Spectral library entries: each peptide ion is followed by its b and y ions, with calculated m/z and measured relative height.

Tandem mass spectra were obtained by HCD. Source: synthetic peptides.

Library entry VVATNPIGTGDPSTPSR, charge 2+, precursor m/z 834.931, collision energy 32
1. 175.119:22 y1
2. 199.144:262 b2
3. 262.151:5 y2
4. 270.181:136 b3
5. 359.204:149 y3
6. 371.229:50 b4
7. 460.251:25 y4
8. 485.272:49 b5
9. 487.731:3 y10²⁺
10. 544.273:7 y11²⁺
11. 547.283:19 y5
12. 582.325:18 b6
13. 592.799:197 y12²⁺
14. 644.336:1000 y6
15. 649.820:17 y13²⁺
16. 695.409:6 b7
17. 752.430:4 b8
18. 759.363:27 y7
19. 785.397:2 y16²⁺
20. 816.385:108 y8
21. 853.478:2 b9
22. 917.432:82 y9
23. 974.454:336 y10
24. 1025.526:3 b11
25. 1087.538:77 y11
26. 1122.579:2 b12
27. 1184.591:531 y12
28. 1298.634:88 y13
29. 1310.659:2 b14
30. 1399.681:35 y14
31. 1470.718:39 y15
32. 1569.787:2 y16

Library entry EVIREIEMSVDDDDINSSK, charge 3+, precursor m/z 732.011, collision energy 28
1. 147.113:101 y1
2. 229.118:53 b2
3. 234.145:39 y2
4. 321.177:75 y3
5. 435.220:229 y4
6. 498.303:15 b4
7. 500.760:48 b8²⁺
8. 548.304:75 y5
9. 554.244:45 y10²⁺
10. 627.346:22 b5
11. 663.331:99 y6
12. 740.430:109 b6
13. 778.358:136 y7
14. 869.473:408 b7
15. 893.385:275 y8
16. 1000.513:192 b8
17. 1008.412:1000 y9
18. 1087.545:216 b9
19. 1107.480:141 y10
20. 1186.614:41 b10
21. 1194.512:150 y11
22. 1325.553:16 y12

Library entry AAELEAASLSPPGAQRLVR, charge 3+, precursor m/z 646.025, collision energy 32
1. 143.081:406 b2
2. 175.119:193 y1
3. 272.124:604 b3
4. 274.187:13 y2
5. 385.208:170 b4
6. 387.271:23 y3
7. 448.775:40 y8²⁺
8. 497.301:448 y9²⁺
9. 514.251:118 b5
10. 540.817:472 y10²⁺
11. 585.288:65 b6
12. 597.359:293 y11²⁺
13. 640.875:758 y12²⁺
14. 656.325:46 b7
15. 676.394:830 y13²⁺
16. 711.912:1000 y14²⁺
17. 776.434:848 y15²⁺
18. 832.976:380 y16²⁺
19. 897.497:117 y17²⁺
20. 993.595:26 y9

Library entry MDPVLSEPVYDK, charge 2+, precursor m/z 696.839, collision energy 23
1. 147.113:6 y1
2. 247.075:56 b2
3. 262.140:12 y2
4. 344.127:28 b3
5. 425.203:11 y3
6. 443.196:57 b4
7. 524.271:2 y4
8. 556.280:82 b5
9. 573.806:1000 y10²⁺
10. 621.324:50 y5
11. 631.319:41 y11²⁺
12. 643.312:21 b6
13. 750.367:35 y6
14. 772.355:14 b7
15. 837.399:154 y7
16. 950.483:154 y8
17. 968.476:5 b9
18. 1049.551:23 y9
19. 1131.539:5 b10
20. 1146.604:78 y10
21. 1246.566:2 b11
22. 1261.631:13 y11

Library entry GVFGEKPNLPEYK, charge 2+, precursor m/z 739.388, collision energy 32
1. 147.113:311 y1
2. 157.097:174 b2
3. 304.166:116 b3
4. 310.176:881 y2
5. 361.187:116 b4
6. 382.203:4 y6²⁺
7. 430.729:9 y7²⁺
8. 439.219:71 y3
9. 471.756:11 b9²⁺
10. 490.230:140 b5
11. 494.777:106 y8²⁺
12. 520.282:16 b10²⁺
13. 536.271:967 y4
14. 559.298:34 y9²⁺
15. 584.803:12 b11²⁺
16. 587.809:196 y10²⁺
17. 618.325:55 b6
18. 649.356:111 y5
19. 661.343:716 y11²⁺
20. 666.335:7 b12²⁺
21. 710.877:48 y12²⁺
22. 715.377:37 b7
23. 763.398:47 y6
24. 829.420:74 b8
25. 860.451:1000 y7
26. 942.504:313 b9
27. 988.546:210 y8
28. 1039.557:17 b10
29. 1117.589:70 y9
30. 1168.600:224 b11
31. 1174.610:267 y10
32. 1321.679:152 y11
33. 1331.663:44 b12

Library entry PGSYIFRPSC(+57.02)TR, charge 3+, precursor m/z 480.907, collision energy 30
1. 155.081:60 b2
2. 175.119:33 y1
3. 242.114:26 b3
4. 276.167:3 y2
5. 310.645:9 y5²⁺
6. 388.695:3 y6²⁺
7. 405.177:11 b4
8. 411.219:5 b7²⁺
9. 462.229:51 y7²⁺
10. 518.261:5 b5
11. 518.771:79 y8²⁺
12. 600.303:100 y9²⁺
13. 620.282:75 y5
14. 643.819:268 y10²⁺
15. 672.330:1000 y11²⁺

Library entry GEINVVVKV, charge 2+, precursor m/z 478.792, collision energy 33
1. 118.086:98 y1
2. 187.071:646 b2
3. 246.181:1000 y2
4. 300.155:99 b3
5. 345.250:487 y3
6. 414.198:67 b4
7. 444.318:389 y4
8. 513.267:151 b5
9. 543.386:287 y5
10. 612.335:56 b6
11. 657.429:656 y6
12. 711.404:25 b7
13. 770.513:339 y7

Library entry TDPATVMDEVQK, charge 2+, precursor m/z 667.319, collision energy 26
1. 147.113:25 y1
2. 217.082:68 b2
3. 275.171:20 y2
4. 314.135:18 b3
5. 374.240:14 y3
6. 385.172:35 b4
7. 486.219:34 b5
8. 503.282:23 y4
9. 559.282:1000 y10²⁺
10. 585.288:32 b6
11. 616.795:18 y11²⁺
12. 618.309:56 y5
13. 716.328:6 b7
14. 749.350:177 y6
15. 848.418:132 y7
16. 949.466:201 y8
17. 960.398:2 b9
18. 1020.503:76 y9
19. 1117.556:122 y10
20. 1187.525:2 b11

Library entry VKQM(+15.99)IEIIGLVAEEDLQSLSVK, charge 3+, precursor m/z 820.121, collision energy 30
1. 147.113:348 y1
2. 246.181:87 y2
3. 333.213:487 y3
4. 446.297:92 y4
5. 514.794:442 b9²⁺
6. 533.329:460 y5
7. 571.336:324 b10²⁺
8. 661.388:312 y6
9. 745.391:91 b6
10. 774.472:282 y7
11. 858.475:299 b7
12. 889.499:380 y8
13. 971.559:132 b8
14. 1018.542:656 y9
15. 1028.581:864 b9
16. 1141.665:518 b10
17. 1147.584:714 y10
18. 1218.621:1000 y11
19. 1240.733:118 b11
20. 1311.771:92 b12
21. 1317.690:96 y12

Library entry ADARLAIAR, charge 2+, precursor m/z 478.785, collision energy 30
1. 175.119:61 y1
2. 187.071:12 b2
3. 246.156:7 y2
4. 258.108:10 b3
5. 350.235:4 y6²⁺
6. 359.240:8 y3
7. 385.753:1000 y7²⁺
8. 414.210:6 b4
9. 430.277:25 y4
10. 443.267:2 y8²⁺
11. 527.294:2 b5
12. 543.361:40 y5
13. 598.331:14 b6
14. 711.415:20 b7
15. 782.452:25 b8

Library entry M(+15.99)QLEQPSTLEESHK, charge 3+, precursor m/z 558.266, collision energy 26
1. 147.113:249 y1
2. 276.101:598 b2
3. 284.172:37 y2
4. 371.204:259 y3
5. 371.690:133 y6²⁺
6. 389.185:380 b3
7. 422.214:158 y7²⁺
8. 500.246:264 y4
9. 514.256:1000 y9²⁺
10. 518.228:404 b4
11. 578.286:148 y10²⁺
12. 629.289:712 y5
13. 642.807:264 y11²⁺
14. 646.286:785 b5
15. 699.349:479 y12²⁺
16. 742.373:598 y6
17. 843.421:647 y7
18. 930.453:262 y8
19. 1027.505:544 y9

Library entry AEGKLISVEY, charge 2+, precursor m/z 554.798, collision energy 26
1. 182.081:1000 y1
2. 201.087:238 b2
3. 258.108:11 b3
4. 311.124:268 y2
5. 350.205:17 b7²⁺
6. 386.203:39 b4
7. 399.740:44 b8²⁺
8. 410.192:30 y3
9. 464.261:148 b9²⁺
10. 497.224:83 y4
11. 499.287:98 b5
12. 519.279:9 y9²⁺
13. 610.308:21 y5
14. 612.372:380 b6
15. 699.404:196 b7
16. 723.392:21 y6
17. 798.472:496 b8
18. 851.487:8 y7
19. 908.509:244 y8
20. 927.515:489 b9
21. 1037.551:11 y9

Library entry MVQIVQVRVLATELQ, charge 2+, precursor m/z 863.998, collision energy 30
1. 147.076:209 y1
2. 231.116:240 b2
3. 260.160:159 y2
4. 359.175:1000 b3
5. 472.259:384 b4
6. 477.781:70 b8²⁺
7. 527.315:128 b9²⁺
8. 571.327:221 b5
9. 583.858:102 b10²⁺
10. 619.376:229 b11²⁺
11. 669.900:61 b12²⁺
12. 699.386:65 b6
13. 929.541:117 y8
14. 954.555:105 b8
15. 1028.610:118 y9
16. 1053.624:133 b9
17. 1156.668:260 y10
18. 1166.708:546 b10
19. 1237.745:393 b11
20. 1255.737:250 y11
21. 1338.793:119 b12
22. 1368.821:106 y12
23. 1467.835:323 b13
24. 1580.919:60 b14